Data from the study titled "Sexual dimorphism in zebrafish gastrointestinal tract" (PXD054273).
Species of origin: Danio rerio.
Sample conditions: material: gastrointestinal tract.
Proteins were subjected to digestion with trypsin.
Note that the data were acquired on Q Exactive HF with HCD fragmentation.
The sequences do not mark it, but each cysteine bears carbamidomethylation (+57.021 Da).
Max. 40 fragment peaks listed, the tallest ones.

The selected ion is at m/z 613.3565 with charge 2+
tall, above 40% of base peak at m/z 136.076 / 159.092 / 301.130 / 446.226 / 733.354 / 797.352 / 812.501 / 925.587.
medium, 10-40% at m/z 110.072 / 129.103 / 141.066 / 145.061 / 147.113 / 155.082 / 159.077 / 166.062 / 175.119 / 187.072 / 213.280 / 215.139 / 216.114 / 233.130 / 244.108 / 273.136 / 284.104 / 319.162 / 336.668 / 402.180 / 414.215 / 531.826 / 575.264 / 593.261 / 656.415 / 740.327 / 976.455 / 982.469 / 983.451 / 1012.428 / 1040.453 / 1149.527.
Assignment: YHLGVTPAVIR
Match confidence: 0.99
Calculated mass: 1224.6979 Da; Matched intensity: 36%; Bonds covered: 5 of 10; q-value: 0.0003; Source protein: Tripeptidyl-peptidase 1 (tpp1, F8W2M8); Residues: 191-201; Precursor neutral mass: 1224.698 Da; Peptide ends: one end was not made by the enzyme; Order not shown by the fragments: G4-V5, T6-I10
Fragment assignments:
110.07,H immonium
136.08,Y immonium
175.12,y1
273.14,a2
301.13,b2
414.22,b3
531.83,y10(2+)
656.42,y6
812.50,y8
925.59,y9